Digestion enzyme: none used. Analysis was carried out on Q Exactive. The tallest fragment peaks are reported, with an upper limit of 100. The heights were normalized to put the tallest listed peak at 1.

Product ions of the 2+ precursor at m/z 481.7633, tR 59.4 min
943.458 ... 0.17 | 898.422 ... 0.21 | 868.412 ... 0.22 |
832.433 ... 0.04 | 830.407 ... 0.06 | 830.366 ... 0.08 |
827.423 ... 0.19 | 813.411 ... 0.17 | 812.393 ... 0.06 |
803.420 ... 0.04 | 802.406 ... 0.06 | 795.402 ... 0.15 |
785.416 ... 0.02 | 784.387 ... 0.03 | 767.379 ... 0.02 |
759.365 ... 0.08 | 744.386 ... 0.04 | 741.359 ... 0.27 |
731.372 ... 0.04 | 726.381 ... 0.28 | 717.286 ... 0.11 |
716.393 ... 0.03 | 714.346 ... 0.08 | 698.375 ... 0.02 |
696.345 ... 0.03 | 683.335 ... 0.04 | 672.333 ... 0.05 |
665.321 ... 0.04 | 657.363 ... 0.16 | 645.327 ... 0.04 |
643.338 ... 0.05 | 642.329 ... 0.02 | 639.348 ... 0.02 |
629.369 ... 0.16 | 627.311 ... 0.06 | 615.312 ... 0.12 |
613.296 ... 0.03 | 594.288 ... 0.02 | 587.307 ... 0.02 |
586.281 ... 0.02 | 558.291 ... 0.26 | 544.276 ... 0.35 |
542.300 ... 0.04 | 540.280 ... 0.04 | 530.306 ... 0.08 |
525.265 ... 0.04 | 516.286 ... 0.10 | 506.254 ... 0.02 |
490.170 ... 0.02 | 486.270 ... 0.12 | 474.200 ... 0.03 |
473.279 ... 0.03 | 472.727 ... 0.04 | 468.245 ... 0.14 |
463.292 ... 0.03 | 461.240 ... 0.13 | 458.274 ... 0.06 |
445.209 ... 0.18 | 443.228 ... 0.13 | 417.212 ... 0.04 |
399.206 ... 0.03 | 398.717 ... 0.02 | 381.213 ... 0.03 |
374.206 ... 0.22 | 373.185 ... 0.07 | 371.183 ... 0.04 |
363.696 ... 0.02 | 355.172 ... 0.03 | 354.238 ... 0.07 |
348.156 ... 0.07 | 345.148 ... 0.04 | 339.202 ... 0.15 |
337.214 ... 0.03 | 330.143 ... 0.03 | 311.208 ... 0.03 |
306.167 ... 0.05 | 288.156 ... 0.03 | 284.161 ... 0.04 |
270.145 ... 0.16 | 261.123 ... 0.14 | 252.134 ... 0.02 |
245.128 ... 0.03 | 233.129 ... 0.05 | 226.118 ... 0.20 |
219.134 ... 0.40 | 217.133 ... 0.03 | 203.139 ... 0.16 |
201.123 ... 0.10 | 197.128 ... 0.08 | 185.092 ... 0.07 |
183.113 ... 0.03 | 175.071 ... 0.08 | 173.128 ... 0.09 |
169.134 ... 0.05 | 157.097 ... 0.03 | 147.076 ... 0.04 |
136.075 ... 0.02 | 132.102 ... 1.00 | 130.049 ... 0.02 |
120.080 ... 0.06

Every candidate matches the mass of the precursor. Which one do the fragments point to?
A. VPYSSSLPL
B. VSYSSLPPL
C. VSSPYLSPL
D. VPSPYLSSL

D, sequence VPSPYLSSL. Matching b and y ions: 2 for A, 1 for B, 1 for C and 9 for D.

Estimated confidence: very strong, 99%
Matched peaks: 132.102: y1, 136.075: imm(Y), 169.134: a2, 197.128: b2, 201.123: y2-H2O, 219.134: y2, 284.161: b3, 288.156: y3-H2O, 306.167: y3, 330.143: internal SPY-H2O, 348.156: internal SPY, 374.206: internal PYL, 381.213: b4, 445.209: internal PSPY, 461.240: internal SPYL, 544.276: b5, 558.291: internal PSPYL, 629.369: a6, 639.348: b6-H2O, 645.327: internal PSPYLS, 657.363: b6, 716.393: a7, 726.381: b7-H2O, 744.386: b7, 813.411: b8-H2O